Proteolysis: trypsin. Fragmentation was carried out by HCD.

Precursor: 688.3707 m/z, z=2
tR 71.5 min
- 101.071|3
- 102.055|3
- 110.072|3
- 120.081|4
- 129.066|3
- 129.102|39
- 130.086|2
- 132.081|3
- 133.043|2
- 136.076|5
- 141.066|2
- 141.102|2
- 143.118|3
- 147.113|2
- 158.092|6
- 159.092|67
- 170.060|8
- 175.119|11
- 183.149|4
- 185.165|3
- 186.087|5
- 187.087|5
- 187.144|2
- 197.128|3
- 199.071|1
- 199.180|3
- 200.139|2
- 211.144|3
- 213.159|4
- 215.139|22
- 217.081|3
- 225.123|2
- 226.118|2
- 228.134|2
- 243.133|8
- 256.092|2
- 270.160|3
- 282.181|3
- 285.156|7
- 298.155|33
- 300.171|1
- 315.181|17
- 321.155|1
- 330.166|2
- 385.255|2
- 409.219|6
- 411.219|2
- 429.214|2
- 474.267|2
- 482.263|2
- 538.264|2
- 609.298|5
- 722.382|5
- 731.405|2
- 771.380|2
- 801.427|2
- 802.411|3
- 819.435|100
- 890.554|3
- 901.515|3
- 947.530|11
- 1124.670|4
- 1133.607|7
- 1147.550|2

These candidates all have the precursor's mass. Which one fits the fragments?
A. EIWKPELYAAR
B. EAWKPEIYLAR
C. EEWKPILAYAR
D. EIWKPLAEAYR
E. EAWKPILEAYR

Answer D: EIWKPLAEAYR. The number of matched b and y ions is 8 for A, 1 for B, 2 for C, 11 for D and 3 for E.

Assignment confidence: near certain
Fragment matches:
  102.055 a1+
  136.076 imm. Y
  158.092 y1-NH3+
  159.092 imm. W
  175.119 y1+
  183.149 internal-PL-CO
  211.144 internal-PL
  215.139 a2+
  225.123 b2-H2O+
  243.133 b2+
  282.181 internal-PLA
  300.171 internal-IW
  315.181 internal-WK
  321.155 y2-NH3+
  409.219 y3+
  429.214 b3+
  474.267 y8++
  482.263 internal-PLAEA
  538.264 y4+
  609.298 y5+
  722.382 y6+
  801.427 y7-H2O+
  802.411 y7-NH3+
  819.435 y7+
  947.530 y8+
  1133.607 y9+